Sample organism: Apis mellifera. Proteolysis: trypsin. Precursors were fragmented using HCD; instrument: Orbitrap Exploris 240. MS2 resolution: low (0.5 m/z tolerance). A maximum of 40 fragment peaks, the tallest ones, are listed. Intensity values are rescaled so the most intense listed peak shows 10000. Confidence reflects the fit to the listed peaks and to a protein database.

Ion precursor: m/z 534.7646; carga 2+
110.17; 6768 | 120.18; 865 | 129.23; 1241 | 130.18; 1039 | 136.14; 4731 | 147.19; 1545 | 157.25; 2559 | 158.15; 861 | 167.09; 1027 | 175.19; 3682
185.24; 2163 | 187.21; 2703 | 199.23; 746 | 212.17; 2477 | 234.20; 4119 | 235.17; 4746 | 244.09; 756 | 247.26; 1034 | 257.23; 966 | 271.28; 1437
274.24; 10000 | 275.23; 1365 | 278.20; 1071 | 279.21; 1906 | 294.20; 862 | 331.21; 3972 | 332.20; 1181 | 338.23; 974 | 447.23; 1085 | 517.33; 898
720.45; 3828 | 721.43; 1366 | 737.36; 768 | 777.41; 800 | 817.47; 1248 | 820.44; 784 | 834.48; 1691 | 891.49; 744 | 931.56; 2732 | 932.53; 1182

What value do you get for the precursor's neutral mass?
It comes to 1067.515 Da, via (m/z − 1.00728) × 2.

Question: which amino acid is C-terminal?
R, that is, arginine.

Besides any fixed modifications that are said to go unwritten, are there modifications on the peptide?
Modifications to report: none.

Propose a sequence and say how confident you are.
1. HPNPSFDVR, probability 99%

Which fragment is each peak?
immonium F (120.18), y1-H2O (157.25), y1 (175.19), b2 (235.17), y2-NH3 (257.23), y2 (274.24), b3-H2O (331.21), y6 (720.45), y6 M+1 (721.43), b7-H2O (777.41), y7-NH3 (817.47), y7 (834.48), y8 (931.56), y8 M+1 (932.53)